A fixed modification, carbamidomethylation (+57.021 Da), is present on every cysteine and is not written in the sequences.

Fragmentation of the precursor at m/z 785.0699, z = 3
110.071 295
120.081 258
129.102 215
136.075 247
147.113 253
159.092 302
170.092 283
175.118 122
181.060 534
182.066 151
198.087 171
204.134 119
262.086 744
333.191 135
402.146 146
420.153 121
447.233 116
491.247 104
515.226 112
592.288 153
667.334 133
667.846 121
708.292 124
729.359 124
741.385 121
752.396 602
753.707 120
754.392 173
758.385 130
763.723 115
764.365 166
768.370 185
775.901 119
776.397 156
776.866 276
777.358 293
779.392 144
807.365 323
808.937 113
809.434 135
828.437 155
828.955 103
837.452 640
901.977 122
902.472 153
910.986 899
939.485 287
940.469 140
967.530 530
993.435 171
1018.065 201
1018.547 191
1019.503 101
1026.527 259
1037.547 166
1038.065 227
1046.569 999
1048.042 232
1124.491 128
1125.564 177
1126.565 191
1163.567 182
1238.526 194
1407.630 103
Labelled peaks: imm(H) at 110.071, imm(F) at 120.081, y1-H2O at 129.102, y1 at 147.113, b2-CH4SO at 198.087, y2 at 204.134, b2 at 262.086, b4-H2O at 402.146, b4 at 420.153, y5 at 491.247, b5-H2O at 515.226, y6 at 592.288, y13++ at 667.334, y7 at 729.359, y15++ at 752.396, prec-NH3+++ at 779.392, y16++ at 808.937, y16++ iso1 at 809.434, y17-H2O++ at 828.437, y17-NH3++ at 828.955, y17++ at 837.452, y18-H2O++ at 901.977, y18-NH3++ at 902.472, y18++ at 910.986, y9 at 939.485, y19++ at 967.530, y20++ at 1018.065, y10 at 1026.527, y21-H2O++ at 1037.547, y21-NH3++ at 1038.065, y21++ at 1046.569, y11 at 1163.567
Rank 1: NM[Oxidation]GTLFGLGLGLHSPLHTGTEGK, 99%
Elemental formula: C103H165N29O32S | Calculated monoisotopic mass: 2352.1896 Da | Precursor error: -0.7 ppm | Explained intensity: 60% | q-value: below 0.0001

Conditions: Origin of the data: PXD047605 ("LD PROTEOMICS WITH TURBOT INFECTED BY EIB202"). Material from Scophthalmus maximus was analysed. Experimental condition: material: liver lipid droplets; time: 48 hours post-injection; treatment: PBS injection (control). Digestion protease: trypsin. Instrument: Q Exactive HF, HCD.